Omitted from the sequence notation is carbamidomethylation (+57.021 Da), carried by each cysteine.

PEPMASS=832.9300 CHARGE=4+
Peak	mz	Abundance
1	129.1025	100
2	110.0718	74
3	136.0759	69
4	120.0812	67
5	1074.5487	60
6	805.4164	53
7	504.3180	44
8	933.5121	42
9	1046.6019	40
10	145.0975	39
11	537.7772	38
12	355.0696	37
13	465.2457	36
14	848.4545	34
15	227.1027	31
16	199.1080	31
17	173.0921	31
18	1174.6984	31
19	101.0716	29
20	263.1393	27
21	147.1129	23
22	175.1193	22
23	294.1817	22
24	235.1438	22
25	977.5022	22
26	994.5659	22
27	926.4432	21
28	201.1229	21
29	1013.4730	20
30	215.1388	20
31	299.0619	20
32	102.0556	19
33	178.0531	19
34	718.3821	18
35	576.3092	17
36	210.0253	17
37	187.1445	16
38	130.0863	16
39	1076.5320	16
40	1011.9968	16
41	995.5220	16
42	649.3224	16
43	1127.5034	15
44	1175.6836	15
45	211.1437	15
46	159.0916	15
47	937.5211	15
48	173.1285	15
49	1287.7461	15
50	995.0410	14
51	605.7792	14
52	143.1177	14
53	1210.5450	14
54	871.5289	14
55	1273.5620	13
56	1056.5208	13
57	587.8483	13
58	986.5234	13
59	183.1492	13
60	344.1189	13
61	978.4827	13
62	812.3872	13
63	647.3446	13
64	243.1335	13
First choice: TASDFITKMDYPKQTQVSVLPEGGETPLFK with an M+1 precursor, 85%
Modifications: none
Molecular formula: C150H235N35O48S
Calculated monoisotopic mass: 3326.6744 Da
Matched intensity: 37%
Organism: Homo sapiens
Precursor neutral mass: 3327.691 Da (M+1 peak)
Stretches of unproven order: T1-A2, S3-L20, G23-T26, P27-L28
Interpreted peaks:
129.10 → y1-H2O+
136.08 → imm. Y
120.08 → imm. F
1074.55 → y10+
504.32 → y4+
145.10 → a2+
537.78 → y10++
848.45 → y8+
173.09 → b2+
101.07 → imm. Q
147.11 → y1+
294.18 → y2+
977.50 → y9+
102.06 → imm. E
130.09 → y1-NH3+

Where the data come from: The biological source of the sample is Homo sapiens. Sample details: material: peripheral blood mononuclear cells; treatment: untreated control; extract: cytoplasmic proteins; method: LC-MS/MS, Q Exactive. Peptides were generated by digestion with trypsin. Ion dissociation was performed by HCD.